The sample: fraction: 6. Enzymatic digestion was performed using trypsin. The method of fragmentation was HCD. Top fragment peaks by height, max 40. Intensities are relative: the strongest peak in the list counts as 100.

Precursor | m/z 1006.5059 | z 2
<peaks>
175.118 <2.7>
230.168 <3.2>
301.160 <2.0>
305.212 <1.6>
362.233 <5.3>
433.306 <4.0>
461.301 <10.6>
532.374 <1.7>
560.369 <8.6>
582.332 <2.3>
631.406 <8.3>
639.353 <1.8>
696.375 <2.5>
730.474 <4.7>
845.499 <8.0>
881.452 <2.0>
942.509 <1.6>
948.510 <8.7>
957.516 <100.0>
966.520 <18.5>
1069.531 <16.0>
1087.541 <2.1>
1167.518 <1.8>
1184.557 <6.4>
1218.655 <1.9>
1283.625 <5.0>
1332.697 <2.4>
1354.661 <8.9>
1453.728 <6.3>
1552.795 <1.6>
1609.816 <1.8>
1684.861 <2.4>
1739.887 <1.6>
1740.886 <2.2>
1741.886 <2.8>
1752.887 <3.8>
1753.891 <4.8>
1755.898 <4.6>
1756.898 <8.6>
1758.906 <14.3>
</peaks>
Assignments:
* 175.118 = y1
* 301.160 = y3-H3PO4
* 305.212 = intact tag
* 362.233 = b1
* 433.306 = a2
* 461.301 = b2
* 532.374 = a3
* 560.369 = b3
* 582.332 = y6-H3PO4
* 631.406 = b4
* 639.353 = y7-H3PO4
* 696.375 = y8-H3PO4
* 730.474 = b5
* 845.499 = b6
* 881.452 = y10-H3PO4
* 957.516 = precursor-H3PO4++
* 1069.531 = y12-H3PO4
* 1167.518 = y12
* 1184.557 = y13-H3PO4
* 1218.655 = b10
* 1283.625 = y14-H3PO4
* 1332.697 = b12
* 1354.661 = y15-H3PO4
* 1453.728 = y16-H3PO4
* 1552.795 = y17-H3PO4
Peptide: [+304.2071]-GVVAVDSTANGGPALGS[+79.9663]R, probability 95%
Modifications: a TMTpro tag on the N-terminus and phosphorylation on S17
Precursor mass error: -4.4 ppm
Bonds covered: 9 of 17